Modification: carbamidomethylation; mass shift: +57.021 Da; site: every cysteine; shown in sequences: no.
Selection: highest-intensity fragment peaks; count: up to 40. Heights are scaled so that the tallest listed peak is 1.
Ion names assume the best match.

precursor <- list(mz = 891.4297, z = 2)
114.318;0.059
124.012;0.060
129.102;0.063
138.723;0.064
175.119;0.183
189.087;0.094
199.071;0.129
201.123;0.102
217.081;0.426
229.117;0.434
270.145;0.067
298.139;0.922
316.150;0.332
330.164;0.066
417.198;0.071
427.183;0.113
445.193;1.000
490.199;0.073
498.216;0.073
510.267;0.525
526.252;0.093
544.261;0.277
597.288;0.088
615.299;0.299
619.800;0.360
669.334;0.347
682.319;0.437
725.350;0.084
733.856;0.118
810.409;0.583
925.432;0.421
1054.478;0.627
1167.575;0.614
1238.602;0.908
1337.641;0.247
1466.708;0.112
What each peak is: y1 +R 175.119; y4 +STF 510.267; y6 +GD 682.319; y7 +K 810.409; y8 +D 925.432; y9 +E 1054.478; y10 +L 1167.575; y11 +A 1238.602; y11^2 619.800; y12^2 +V 669.334; y13 +E 1466.708; y13^2 733.856; b2 +DT 217.081; b3 +V 316.150; b4 +E 445.193; b5 +V 544.261; b6 +A 615.299; y13-17^2 725.350; b2-18 199.071; b3-18 298.139; b4-18 427.183; b5-18 526.252; b6-18 597.288; a2 189.087; a4 417.198; internal TV 201.123; internal VE 229.117; internal TVE 330.164
Assignment: DTVEVALEDKGDSTFR
Assignment confidence: 0.99
Molecular formula: C75H120N20O30
Calculated mass: 1780.8479 Da
Mass error: -1.7 ppm
Matched intensity: 93%
Backbone bonds with an ion: 11 of 15
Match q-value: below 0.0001
Protein: Filamin-C (FLNC, Q14315)
Taxon: Homo sapiens
Precursor neutral mass: 1780.845 Da
Order taken from the database: D1-T2, G11-D12, S13-F15

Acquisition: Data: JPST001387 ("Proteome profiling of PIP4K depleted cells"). The biological source of the sample is Homo sapiens. Experimental condition: strain: U2OS; material: cells. Cleaved with trypsin. MS used: Q Exactive.